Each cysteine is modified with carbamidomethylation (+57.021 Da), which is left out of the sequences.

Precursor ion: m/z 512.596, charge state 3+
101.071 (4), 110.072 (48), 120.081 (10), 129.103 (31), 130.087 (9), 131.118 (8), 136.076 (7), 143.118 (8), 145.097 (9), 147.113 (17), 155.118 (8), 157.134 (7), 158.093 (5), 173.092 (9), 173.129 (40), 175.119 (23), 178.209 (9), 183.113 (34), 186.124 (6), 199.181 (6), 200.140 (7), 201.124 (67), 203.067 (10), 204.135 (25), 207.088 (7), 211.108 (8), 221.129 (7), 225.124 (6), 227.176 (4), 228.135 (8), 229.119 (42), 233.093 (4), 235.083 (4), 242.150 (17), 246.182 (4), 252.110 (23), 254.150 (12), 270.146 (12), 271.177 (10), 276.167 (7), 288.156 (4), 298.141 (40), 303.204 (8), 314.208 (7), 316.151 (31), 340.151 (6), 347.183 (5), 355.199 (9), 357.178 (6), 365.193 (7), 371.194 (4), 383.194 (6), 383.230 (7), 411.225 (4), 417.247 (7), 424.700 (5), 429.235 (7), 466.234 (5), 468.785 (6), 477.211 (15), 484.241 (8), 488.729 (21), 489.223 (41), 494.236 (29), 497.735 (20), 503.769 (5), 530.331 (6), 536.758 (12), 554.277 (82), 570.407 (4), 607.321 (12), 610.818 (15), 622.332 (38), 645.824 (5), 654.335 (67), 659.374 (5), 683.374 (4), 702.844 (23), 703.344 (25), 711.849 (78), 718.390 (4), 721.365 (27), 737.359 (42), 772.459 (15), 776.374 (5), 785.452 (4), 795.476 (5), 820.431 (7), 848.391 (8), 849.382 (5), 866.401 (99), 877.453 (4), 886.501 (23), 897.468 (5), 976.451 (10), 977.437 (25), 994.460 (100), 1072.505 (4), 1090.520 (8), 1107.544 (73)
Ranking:
1) LSN[+0.9840]IN[+0.9840]IYGHVFEK | 65%
2) LSN[+0.9840]IIN[+0.9840]YGHVFEK | 35%
Two adjacent residues could be the other way round.
Precursor neutral mass: 1534.766 Da
Fragment annotation (best match): 110.072 [immonium H]; 120.081 [immonium F]; 129.103 [y1-H2O]; 130.087 [y1-NH3]; 136.076 [immonium Y]; 147.113 [y1]; 173.129 [a2]; 183.113 [b2-H2O]; 201.124 [b2]; 288.156 [a3]; 298.141 [b3-H2O]; 316.151 [b3]; 411.225 [b4-H2O]; 429.235 [b4]; 554.277 [y9^2+]; 610.818 [y10^2+]; 702.844 [y12-H2O^2+]; 703.344 [y12-NH3^2+]; 711.849 [y12^2+]; 1090.520 [y9-NH3]; 1107.544 [y9]

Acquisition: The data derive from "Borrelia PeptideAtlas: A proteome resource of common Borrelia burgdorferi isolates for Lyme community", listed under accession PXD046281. The sample material stems from Borreliella burgdorferi. The sample: run type: fraction series; strain: B31-5A4; extract: total proteome, high pH reversed-phase fractionation; fraction: fraction 14.